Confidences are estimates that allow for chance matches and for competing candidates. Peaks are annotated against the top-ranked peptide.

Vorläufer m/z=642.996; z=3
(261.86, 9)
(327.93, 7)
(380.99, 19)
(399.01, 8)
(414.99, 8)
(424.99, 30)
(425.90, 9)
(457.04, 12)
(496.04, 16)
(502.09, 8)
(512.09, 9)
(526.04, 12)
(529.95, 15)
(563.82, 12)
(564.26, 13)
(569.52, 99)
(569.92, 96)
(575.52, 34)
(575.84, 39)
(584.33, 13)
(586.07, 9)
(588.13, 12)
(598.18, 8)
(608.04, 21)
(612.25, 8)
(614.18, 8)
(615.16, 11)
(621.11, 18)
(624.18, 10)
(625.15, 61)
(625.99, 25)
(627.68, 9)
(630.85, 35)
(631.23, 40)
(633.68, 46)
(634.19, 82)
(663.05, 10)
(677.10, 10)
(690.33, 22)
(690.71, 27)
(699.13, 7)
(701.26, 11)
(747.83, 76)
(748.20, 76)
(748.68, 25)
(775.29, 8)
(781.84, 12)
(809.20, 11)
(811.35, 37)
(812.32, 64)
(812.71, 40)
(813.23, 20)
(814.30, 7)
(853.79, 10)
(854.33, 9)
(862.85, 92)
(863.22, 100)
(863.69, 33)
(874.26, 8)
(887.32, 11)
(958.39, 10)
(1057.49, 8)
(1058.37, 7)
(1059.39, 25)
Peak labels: y15++ at 863.22; y11++ at 634.19; y13++ at 747.83; y14++ at 812.32; y12++ at 690.71; y10++ at 584.33; y16+++ at 614.18; y3 at 399.01
Assignment: SDTEDLVQETLLALHSR - 0.99
Chemical formula: C81H135N23O31
Calculated monoisotopic mass: 1925.9694 Da
Cleavages seen: 8 of 16
Order not fixed by the main ion series: Q8-L14, H15-R17

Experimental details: In terms of species, the sample is from Rhizobium cf. leguminosarum. Recorded for this sample: material: whole cell lysate; treatment: sulfoquinovose. Protein digestion was performed with trypsin. The measurements used LTQ Orbitrap Elite as the mass spectrometer and CID for fragmentation. Fragments were measured at unit resolution, so match them within 0.5 m/z.